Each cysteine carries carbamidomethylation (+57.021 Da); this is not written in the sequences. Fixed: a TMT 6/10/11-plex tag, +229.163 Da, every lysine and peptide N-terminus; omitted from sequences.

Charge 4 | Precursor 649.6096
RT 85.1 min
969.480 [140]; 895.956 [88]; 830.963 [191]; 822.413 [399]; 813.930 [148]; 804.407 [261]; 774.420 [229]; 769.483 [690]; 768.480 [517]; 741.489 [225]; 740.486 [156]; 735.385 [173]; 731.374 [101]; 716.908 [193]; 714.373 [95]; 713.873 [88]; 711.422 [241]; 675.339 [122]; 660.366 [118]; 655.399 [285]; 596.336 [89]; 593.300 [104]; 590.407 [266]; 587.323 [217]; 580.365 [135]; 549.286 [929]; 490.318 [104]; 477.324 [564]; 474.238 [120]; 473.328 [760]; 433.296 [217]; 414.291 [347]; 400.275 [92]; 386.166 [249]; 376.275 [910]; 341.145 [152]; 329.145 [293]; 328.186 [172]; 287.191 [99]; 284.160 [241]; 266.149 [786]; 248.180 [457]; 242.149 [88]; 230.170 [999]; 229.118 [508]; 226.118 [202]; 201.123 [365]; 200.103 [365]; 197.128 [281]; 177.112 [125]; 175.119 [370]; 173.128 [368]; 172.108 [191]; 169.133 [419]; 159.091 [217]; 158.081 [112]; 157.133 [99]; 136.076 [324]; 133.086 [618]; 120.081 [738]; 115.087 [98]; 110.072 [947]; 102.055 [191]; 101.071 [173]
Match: unidentified
Measured neutral mass: 2594.409 Da

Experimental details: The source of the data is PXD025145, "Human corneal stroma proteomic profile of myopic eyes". Species sampled: Homo sapiens. Conditions of this sample: run type: fraction series; material: corneal stroma tissue (surgical lenticule); clinical group: myopia; tmt channels: low myopia (3 pools) and high myopia (3 pools); fraction: fraction 14. The peptides result from digestion with trypsin. The instrument in this experiment was Q Exactive; ions were fragmented by HCD.